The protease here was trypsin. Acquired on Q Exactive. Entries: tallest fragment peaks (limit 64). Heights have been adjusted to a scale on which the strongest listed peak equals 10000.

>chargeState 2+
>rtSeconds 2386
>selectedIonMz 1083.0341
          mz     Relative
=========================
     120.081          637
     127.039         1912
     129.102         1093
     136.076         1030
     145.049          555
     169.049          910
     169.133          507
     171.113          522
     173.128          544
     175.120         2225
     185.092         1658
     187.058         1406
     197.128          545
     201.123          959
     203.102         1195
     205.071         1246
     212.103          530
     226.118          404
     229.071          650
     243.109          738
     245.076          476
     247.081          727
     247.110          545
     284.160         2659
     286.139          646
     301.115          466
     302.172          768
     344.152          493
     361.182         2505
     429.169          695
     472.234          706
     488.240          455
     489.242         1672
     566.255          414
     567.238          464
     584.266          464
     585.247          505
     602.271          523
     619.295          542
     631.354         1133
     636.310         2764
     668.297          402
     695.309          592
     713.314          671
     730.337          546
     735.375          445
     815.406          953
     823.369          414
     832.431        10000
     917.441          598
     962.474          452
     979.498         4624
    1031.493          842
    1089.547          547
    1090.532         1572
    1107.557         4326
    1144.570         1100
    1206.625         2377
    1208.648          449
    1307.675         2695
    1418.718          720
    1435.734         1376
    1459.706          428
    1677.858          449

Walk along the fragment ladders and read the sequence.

For precursor m/z 1083.0341 and charge 2+: neutral mass 2164.054 Da.

y series, read from the C-terminus, starting from water plus a proton (19.018):
y1 175.120: +156.102 = R
y 361.182: +186.062 = a mass that would fit W, or A + D, or E + G
y 489.242: +128.060 = Q
y 636.310: +147.068 = F
y 735.375: +99.065 = V
y 832.431: +97.056 = P
y 979.498: +147.067 = F
y 1107.557: +128.059 = Q
y 1206.625: +99.068 = V
y 1307.675: +101.050 = T
y 1435.734: +128.059 = Q
Step from the final y ion to the whole peptide (MH+): 729.33 = residues not identified by this step

Series: b; read from: N-terminus; start: a proton (1.007):
b2 203.102: +202.095 = a mass that would fit A + M, or C + V, or T + T
b3 302.172: +99.070 = V
b 488.240: +186.068 = a mass that would fit W, or A + D, or E + G
b 730.337: +242.097 = a mass that would fit N + Q

What the steps support is {202.095}V{186.068}{242.097}QTVQFPVFQ{186.062}R; they leave the rest open.

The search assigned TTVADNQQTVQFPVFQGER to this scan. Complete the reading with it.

202.095 Da is TT, whose residues add up to 202.095.
186.068 Da is AD, whose residues add up to 186.064.
242.097 Da is NQ, whose residues add up to 242.102.
186.062 Da is GE, whose residues add up to 186.064.
Calculated mass 2164.055 Da; observed 2164.054 Da.

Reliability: 0.99
Annotated peaks:
175.120  y1 +R
361.182  y3 +GE
489.242  y4 +Q
636.310  y5 +F
735.375  y6 +V
832.431  y7 +P
979.498  y8 +F
1107.557  y9 +Q
1206.625  y10 +V
1307.675  y11 +T
1435.734  y12 +Q
203.102  b2 +TT
302.172  b3 +V
488.240  b5 +AD
730.337  b7 +NQ
344.152  y3-17
815.406  y7-17
962.474  y8-17
1089.547  y9-18
1090.532  y9-17
1418.718  y12-17
185.092  b2-18
284.160  b3-18
584.266  b6-18
585.247  b6-17
713.314  b7-17
169.133  PV-28 internal
171.113  VA internal
173.128  TV-28 internal
197.128  PV internal
201.123  TV internal
243.109  NQ internal
286.139  VAD internal
301.115  ADN internal
120.081  imm(F)